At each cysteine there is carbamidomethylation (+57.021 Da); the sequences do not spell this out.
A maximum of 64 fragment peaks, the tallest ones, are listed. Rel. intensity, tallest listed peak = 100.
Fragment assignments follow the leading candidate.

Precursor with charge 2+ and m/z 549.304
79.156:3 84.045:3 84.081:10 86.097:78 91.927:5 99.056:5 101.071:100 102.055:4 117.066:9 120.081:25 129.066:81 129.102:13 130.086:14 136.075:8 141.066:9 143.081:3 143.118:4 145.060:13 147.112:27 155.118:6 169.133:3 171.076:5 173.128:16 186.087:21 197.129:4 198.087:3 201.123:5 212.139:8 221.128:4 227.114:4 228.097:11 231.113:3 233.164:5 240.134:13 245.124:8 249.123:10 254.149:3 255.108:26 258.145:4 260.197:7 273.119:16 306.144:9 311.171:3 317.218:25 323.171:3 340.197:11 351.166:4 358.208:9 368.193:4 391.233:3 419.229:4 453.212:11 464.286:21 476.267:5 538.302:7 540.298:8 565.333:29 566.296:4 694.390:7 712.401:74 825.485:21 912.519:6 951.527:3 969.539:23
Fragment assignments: y1 at 147.11 | y2 at 260.20 | y3 at 317.22 | y4 at 464.29 | y5 at 565.33 | y6 at 712.40 | y7 at 825.49 | y8 at 912.52 | y9 at 969.54 | b2 at 129.07 | b3 at 186.09 | b4 at 273.12 | y1-H2O at 129.10 | y1-NH3 at 130.09 | y6-H2O at 694.39 | y9-H2O at 951.53 | y9-H2O^2+ at 476.27 | b4-H2O at 255.11 | b5-H2O at 368.19 | a2 at 101.07 | a4 at 245.12 | p-H2O^2+ at 540.30 | internal-GS-CO at 117.07 | internal-GS at 145.06 | internal-SI-CO at 173.13 | internal-SI at 201.12 | internal-FT-CO at 221.13 | internal-FT-H2O at 231.11 | internal-GSI-H2O at 240.13 | internal-FT at 249.12 | internal-GSI at 258.15 | internal-TFG at 306.14 | internal-TFGI at 419.23 | internal-FTFG at 453.21 | K-NH3 immonium at 84.08 | L/I immonium at 86.10 | F immonium at 120.08
Possible sequences:
* GAGSIFTFGIK: high
Elemental formula: C52H80N12O14 | Monoisotopic mass: 1096.5917 Da | Cleavages seen: 9 of 10 | Measured neutral mass: 1096.593 Da

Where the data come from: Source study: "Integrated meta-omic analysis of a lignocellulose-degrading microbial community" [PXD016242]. Conditions of this sample: organism: SEM1b microbial consortium (Ruminiclostridium thermocellum, Coprothermobacter proteolyticus, Methanothermobacter thermautotrophicus and others); material: cells from culture; medium: spruce cellulose medium; time: 18 h. Digestion protease: trypsin. Note that the data were acquired on Q Exactive with HCD fragmentation.